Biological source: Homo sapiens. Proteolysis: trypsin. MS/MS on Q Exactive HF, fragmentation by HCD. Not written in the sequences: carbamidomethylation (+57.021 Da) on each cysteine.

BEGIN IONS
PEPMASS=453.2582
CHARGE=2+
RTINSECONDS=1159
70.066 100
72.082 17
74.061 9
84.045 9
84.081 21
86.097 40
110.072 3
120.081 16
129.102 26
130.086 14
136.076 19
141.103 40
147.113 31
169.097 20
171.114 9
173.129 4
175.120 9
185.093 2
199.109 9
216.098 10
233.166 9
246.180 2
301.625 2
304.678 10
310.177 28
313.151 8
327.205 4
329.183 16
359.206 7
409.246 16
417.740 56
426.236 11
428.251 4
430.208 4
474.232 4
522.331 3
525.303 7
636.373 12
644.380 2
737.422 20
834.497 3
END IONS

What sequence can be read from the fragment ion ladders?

The precursor m/z of 453.2582 at charge 2+ translates to a neutral mass of 904.502 Da.

y series read C-terminus first; origin at water plus a proton (19.018):
y1 147.113: +128.095 = K
y2 310.177: +163.064 = Y
y3 409.246: +99.069 = V
y4 522.331: +113.085 = L/I
y5 636.373: +114.042 = N
y6 737.422: +101.049 = T
The gap from the last y ion to the whole peptide (MH+) is 168.09, which corresponds to a gap that could be A + P

The steps fix (168.09 Da)TNLVYK, where a mass stands for residues that they leave open. Any L could be I.

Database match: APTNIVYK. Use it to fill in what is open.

Gap 168.09 -> AP (168.090)
Its calculated mass is 904.502 Da, and the precursor gives 904.502.

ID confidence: 99%
Peak assignments:
ion	m/z
immonium P	70.066
immonium V	72.082
immonium T	74.061
immonium K-NH3	84.081
immonium L/I	86.097
y(1)-H2O	129.102
y(1)-NH3	130.086
immonium Y	136.076
a(2)	141.103
y(1)	147.113
b(2)	169.097
internal PT-CO	171.114
internal PT	199.109
internal TN	216.098
y(2)	310.177
internal PTN	313.151
internal NIV	327.205
internal TNI	329.183
y(3)	409.246
y(7) 2+	417.740
internal PTNI	426.236
internal TNIV	428.251
y(4)	522.331
internal PTNIV	525.303
y(5)	636.373
y(6)	737.422